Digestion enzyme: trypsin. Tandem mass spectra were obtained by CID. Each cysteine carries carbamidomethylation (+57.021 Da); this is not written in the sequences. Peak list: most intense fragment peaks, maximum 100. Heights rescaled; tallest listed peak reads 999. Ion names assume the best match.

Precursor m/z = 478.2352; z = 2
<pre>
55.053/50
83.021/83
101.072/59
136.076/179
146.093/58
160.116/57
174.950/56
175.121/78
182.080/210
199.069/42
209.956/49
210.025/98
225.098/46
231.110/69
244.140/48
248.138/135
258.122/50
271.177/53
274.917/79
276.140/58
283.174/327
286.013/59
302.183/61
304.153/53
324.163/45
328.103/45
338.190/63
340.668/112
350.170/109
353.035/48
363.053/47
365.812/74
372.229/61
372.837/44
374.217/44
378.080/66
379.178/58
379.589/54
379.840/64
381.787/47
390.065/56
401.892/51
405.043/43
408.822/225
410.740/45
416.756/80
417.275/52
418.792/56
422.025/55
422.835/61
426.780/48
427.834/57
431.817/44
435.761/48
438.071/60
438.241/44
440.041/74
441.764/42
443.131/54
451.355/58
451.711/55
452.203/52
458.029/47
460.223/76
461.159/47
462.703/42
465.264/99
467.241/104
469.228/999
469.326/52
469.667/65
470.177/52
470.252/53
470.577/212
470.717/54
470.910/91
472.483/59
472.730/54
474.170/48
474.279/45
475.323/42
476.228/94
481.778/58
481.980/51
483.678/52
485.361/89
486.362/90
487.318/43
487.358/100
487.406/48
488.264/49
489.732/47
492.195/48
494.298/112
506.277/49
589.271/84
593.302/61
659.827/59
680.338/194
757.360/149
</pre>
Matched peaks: {"precursor-H2O++": 469.228, "y1": 182.080, "y6": 680.338, "imm(Y)": 136.076, "b7-NH3": 757.360, "a2": 248.138, "y6++": 340.668, "y3": 350.170, "b5-NH3": 589.271, "y5": 593.302, "a1": 101.072, "b7-NH3++": 379.178, "b2-H2O": 258.122, "y4": 506.277}
Likeliest peptide: QFSSRPAY
Estimated probability: 0.98
Modifications: none | Neutral mass: 954.456 Da